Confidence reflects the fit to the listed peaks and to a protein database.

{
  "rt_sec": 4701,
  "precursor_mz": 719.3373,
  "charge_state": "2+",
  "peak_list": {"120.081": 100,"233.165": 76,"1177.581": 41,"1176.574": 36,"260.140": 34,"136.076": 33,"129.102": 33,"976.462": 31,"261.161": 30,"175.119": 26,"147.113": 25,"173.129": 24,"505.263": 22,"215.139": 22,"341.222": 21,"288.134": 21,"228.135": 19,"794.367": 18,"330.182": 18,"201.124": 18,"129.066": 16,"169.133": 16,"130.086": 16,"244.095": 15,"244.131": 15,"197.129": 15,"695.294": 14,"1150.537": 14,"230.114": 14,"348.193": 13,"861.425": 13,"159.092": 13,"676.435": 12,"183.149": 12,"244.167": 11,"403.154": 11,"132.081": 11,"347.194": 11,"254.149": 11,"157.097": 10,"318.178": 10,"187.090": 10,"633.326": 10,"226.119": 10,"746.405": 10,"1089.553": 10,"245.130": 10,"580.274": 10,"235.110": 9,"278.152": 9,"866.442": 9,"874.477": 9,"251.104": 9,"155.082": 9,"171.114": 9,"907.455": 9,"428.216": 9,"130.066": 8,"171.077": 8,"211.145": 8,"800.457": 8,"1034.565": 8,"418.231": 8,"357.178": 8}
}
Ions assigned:
* 120.08 = Imm-F
* 129.10 = y1-H2O
* 130.09 = y1-NH3
* 147.11 = y1
* 159.09 = Imm-W
* 260.14 = a2
* 288.13 = b2
* 318.18 = y3
* 357.18 = int(DQI)
* 403.15 = b3
* 580.27 = y5
* 695.29 = y6
* 794.37 = y7
* 907.46 = y8
* 1150.54 = y10
What it could be: {"TWDQIVDFDNGK": "99%"}
Modified residues: none
Chemical formula: C64H92N16O22
Calculated monoisotopic mass: 1436.6572 Da
Source protein: Bifunctional hydroxyacyl-CoA dehydrogenase/enoyl-CoA hydratase fox2 (FOX2_2, A0ABP0CNH8)
Precursor neutral mass: 1436.660 Da
Probably mixed in: IFSIDDLQSAAEK, charge 2, m/z 718.87; its peaks: b2 261.16, y3 347.19, b3 348.19, y4 418.23, y5 505.26, y7 746.41, y8 861.43, y9 976.46, y11 1176.57

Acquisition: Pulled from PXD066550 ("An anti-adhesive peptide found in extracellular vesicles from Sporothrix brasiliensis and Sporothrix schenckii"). The sample originates from Sporothrix sp. Protease: trypsin. Instrument: Orbitrap Exploris 480; fragmentation: HCD.